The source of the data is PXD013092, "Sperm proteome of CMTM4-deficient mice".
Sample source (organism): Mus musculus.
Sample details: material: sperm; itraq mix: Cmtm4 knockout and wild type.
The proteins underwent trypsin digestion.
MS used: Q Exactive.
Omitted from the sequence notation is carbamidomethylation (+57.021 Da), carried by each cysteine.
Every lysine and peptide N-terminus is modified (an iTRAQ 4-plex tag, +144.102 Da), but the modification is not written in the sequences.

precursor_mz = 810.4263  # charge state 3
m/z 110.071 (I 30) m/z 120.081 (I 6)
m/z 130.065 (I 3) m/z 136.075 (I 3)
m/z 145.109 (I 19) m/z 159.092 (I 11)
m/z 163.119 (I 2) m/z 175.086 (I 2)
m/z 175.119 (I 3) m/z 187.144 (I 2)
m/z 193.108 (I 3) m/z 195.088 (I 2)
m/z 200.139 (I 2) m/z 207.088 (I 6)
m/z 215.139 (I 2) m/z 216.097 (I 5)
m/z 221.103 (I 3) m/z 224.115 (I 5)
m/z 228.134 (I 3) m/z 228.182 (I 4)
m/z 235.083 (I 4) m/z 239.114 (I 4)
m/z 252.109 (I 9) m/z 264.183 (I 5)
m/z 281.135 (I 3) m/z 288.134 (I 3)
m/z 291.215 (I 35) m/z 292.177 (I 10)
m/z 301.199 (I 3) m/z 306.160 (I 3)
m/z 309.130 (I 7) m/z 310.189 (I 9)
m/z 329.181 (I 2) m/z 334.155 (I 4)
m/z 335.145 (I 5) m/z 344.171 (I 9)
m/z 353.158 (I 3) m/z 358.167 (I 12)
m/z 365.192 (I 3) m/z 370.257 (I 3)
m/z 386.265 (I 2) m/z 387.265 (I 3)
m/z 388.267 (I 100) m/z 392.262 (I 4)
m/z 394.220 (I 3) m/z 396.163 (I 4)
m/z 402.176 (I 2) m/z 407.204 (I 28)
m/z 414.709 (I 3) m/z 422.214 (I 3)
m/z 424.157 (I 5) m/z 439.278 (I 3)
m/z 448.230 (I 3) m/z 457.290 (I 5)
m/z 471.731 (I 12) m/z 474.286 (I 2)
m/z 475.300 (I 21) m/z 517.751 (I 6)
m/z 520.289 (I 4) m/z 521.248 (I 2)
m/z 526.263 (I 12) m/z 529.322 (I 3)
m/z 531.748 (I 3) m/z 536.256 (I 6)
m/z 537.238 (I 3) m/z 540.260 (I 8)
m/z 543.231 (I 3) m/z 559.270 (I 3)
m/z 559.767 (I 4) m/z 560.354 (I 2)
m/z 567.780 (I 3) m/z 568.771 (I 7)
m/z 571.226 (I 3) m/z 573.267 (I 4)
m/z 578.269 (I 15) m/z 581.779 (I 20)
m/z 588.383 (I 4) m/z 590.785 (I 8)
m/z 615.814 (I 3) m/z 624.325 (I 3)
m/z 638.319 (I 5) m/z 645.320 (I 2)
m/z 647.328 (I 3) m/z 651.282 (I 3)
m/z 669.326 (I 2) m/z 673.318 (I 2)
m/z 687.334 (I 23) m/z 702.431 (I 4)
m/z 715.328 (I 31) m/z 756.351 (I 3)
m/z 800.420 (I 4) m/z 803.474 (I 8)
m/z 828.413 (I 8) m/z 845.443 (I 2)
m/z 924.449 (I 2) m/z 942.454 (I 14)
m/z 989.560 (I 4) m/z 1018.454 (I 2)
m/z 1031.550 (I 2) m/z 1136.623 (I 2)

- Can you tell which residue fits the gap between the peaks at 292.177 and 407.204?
  The residue matching the gap of 115.027 is asparagine (N) with deamidation, residue mass 115.027.

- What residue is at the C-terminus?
  Lysine [K].

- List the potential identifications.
  FN[Deamidated]GGGHINHTIFWTNLSPK
Chance of being right: 99%

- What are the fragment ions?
  291.215 -> y1 +K; 388.267 -> y2 +P; 475.300 -> y3 +S; 588.383 -> y4 +L; 702.431 -> y5 +N; 803.474 -> y6 +T; 989.560 -> y7 +W; 1136.623 -> y8 +F; 292.177 -> b1 +F; 407.204 -> b2 +N[Deamidated]; 521.248 -> b4 +GG; 578.269 -> b5 +G; 715.328 -> b6 +H; 358.167 -> b6++; 828.413 -> b7 +I; 414.709 -> b7++; 942.454 -> b8 +N; 471.731 -> b8++; 540.260 -> b9++ +H; 590.785 -> b10++ +T; 647.328 -> b11++ +I; 370.257 -> y2-H2O; 457.290 -> y3-H2O; 924.449 -> b8-H2O; 531.748 -> b9-NH3++; 581.779 -> b10-H2O++; 638.319 -> b11-H2O++; 264.183 -> a1; 687.334 -> a6; 800.420 -> a7; 187.144 -> internal TI-CO; 195.088 -> internal GH; 200.139 -> internal IN-CO; 215.139 -> internal TI; 216.097 -> internal TN; 221.103 -> internal HT-H2O; 224.115 -> internal NH-CO; 228.134 -> internal IN; 239.114 -> internal HT; 252.109 -> internal NH; 288.134 -> internal WT; 306.160 -> internal FW-CO; 309.130 -> internal GGGH; 329.181 -> internal TNL; 334.155 -> internal FW; 335.145 -> internal NHT-H2O; 353.158 -> internal NHT; 365.192 -> internal HIN; 402.176 -> internal WTN; 422.214 -> internal GHIN; 110.071 -> imm(H); 120.081 -> imm(F); 159.092 -> imm(W); 145.109 -> cleaved tag

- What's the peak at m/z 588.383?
  m/z 588.383 corresponds to y4, i.e. the last 4 residues (LSPK), charge 1+.